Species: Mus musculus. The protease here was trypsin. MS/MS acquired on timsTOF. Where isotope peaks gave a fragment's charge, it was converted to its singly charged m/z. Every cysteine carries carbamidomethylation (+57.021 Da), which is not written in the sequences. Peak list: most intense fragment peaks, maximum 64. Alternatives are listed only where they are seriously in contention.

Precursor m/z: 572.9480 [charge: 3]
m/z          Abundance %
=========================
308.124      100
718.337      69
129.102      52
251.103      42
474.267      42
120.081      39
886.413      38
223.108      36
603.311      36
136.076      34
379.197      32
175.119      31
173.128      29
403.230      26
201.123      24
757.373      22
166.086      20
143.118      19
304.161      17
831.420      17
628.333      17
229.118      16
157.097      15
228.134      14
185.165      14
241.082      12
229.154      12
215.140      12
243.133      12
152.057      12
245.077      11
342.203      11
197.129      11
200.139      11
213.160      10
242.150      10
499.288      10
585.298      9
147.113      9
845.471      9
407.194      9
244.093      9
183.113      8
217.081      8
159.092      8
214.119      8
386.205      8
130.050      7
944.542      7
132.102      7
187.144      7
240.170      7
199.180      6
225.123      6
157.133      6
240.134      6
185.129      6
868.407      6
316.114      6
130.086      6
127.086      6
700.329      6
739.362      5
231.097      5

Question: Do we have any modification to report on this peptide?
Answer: None.

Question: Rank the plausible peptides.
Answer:
1. KQELEEELDEAVER - very high, 99%

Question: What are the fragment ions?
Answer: 120.081 (b2-H2O^2), 175.119 (y1), 240.134 (b2-NH3), 304.161 (y2), 316.114 (internal-DEA), 386.205 (b3), 403.230 (y3), 474.267 (y4), 499.288 (b4), 585.298 (y5-H2O), 603.311 (y5), 628.333 (b5), 700.329 (y6-H2O), 718.337 (y6), 739.362 (b6-H2O), 757.373 (b6), 831.420 (y7), 868.407 (b7-H2O), 886.413 (b7)

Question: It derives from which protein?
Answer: Neuroendocrine convertase 2 (Pcsk2, P21661), residues 615 to 628.

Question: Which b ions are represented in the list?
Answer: b3, b4, b5, b6 and b7.

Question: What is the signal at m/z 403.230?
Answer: m/z 403.230 is labelled y3, which refers to the last 3 residues (VER), charge 1+.